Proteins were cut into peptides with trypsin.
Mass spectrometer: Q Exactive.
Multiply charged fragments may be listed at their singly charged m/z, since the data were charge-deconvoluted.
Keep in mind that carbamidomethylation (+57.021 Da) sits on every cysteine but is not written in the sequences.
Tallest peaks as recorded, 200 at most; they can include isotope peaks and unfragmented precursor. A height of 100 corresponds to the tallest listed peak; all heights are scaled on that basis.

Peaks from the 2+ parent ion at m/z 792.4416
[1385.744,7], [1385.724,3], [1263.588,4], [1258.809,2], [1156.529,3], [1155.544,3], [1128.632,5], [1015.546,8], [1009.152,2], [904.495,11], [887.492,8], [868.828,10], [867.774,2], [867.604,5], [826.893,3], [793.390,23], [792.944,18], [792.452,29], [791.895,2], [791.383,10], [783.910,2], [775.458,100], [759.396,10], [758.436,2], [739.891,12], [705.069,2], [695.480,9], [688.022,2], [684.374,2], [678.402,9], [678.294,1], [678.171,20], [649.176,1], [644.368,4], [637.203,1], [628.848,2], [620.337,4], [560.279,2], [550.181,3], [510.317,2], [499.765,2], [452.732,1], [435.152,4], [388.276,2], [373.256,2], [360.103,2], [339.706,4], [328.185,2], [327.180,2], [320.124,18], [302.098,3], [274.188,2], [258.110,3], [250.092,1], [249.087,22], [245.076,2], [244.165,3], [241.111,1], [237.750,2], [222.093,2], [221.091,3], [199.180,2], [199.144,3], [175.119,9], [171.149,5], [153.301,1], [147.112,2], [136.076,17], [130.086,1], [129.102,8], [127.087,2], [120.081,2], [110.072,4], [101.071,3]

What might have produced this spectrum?
1) VVEQLQKDEVQLR [very high, 99%]

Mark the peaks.
  101.071 immonium Q
  171.149 a2
  175.119 y1
  199.144 b2
  328.185 b3
  499.765 y8-NH3(2+)
  620.337 y10-NH3(2+)
  628.848 y10(2+)
  644.368 y5
  684.374 y11-H2O(2+)
  759.396 y6
  887.492 y7
  1015.546 y8
  1128.632 y9
  1385.744 y11

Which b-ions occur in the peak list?
b2 and b3.

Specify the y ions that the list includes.
y1, y5, y6, y7, y8, y9, y10 and y11.